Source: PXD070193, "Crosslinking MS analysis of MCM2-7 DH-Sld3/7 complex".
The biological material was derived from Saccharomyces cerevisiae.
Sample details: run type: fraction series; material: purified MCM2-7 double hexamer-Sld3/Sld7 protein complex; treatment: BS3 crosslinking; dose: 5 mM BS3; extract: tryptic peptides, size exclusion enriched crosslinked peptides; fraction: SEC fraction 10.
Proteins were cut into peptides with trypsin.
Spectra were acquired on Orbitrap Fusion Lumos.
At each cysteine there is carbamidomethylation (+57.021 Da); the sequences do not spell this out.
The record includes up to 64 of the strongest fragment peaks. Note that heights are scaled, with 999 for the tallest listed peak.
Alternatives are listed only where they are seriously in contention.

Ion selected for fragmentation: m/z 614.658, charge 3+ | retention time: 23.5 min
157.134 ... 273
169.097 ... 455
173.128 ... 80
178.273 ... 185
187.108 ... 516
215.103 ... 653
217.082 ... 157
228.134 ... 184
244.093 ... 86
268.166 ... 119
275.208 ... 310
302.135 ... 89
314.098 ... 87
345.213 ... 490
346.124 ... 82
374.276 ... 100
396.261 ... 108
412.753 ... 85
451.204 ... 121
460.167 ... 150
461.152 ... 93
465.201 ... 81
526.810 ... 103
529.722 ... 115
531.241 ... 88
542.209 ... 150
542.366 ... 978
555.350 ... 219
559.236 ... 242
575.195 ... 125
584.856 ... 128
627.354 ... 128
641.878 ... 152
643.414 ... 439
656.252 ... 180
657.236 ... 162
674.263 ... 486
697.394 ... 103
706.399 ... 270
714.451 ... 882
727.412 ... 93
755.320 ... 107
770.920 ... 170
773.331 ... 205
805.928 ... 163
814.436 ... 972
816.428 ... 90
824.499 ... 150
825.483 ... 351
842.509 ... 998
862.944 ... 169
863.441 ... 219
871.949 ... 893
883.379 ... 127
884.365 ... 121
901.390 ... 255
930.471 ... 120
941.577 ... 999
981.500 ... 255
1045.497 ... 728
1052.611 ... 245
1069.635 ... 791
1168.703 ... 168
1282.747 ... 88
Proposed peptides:
  VDSEENVQVQATPAVKK (firm)
PTMs: none
Formula: C78H132N22O29
Calculated mass: 1840.9531 Da
Share of listed intensity explained: 80%
Backbone bonds with an ion: 14 of 16
Species: Saccharomyces cerevisiae
Residues the ladder does not order: P13-A14
What each peak is:
  169.097 internal-PA
  187.108 a2
  215.103 b2
  217.082 internal-SE
  228.134 internal-VQ
  244.093 internal-EN
  268.166 internal-PAV
  275.208 y2
  302.135 b3
  346.124 internal-SEE
  374.276 y3
  396.261 internal-PAVK
  412.753 y8-H2O++
  460.167 internal-SEEN
  461.152 internal-DSEE
  526.810 y10-NH3++
  542.209 b5-H2O
  542.366 y5
  584.856 y11++
  641.878 y12++
  643.414 y6
  656.252 b6-H2O
  657.236 b6-NH3
  674.263 b6
  697.394 y13-H2O++
  706.399 y13++
  714.451 y7
  755.320 b7-H2O
  770.920 y14++
  773.331 b7
  805.928 y15-NH3++
  814.436 y15++
  824.499 y8-H2O
  825.483 y8-NH3
  842.509 y8
  862.944 y16-H2O++
  863.441 y16-NH3++
  871.949 y16++
  883.379 b8-H2O
  884.365 b8-NH3
  901.390 b8
  941.577 y9
  1052.611 y10-NH3
  1069.635 y10
  1168.703 y11
  1282.747 y12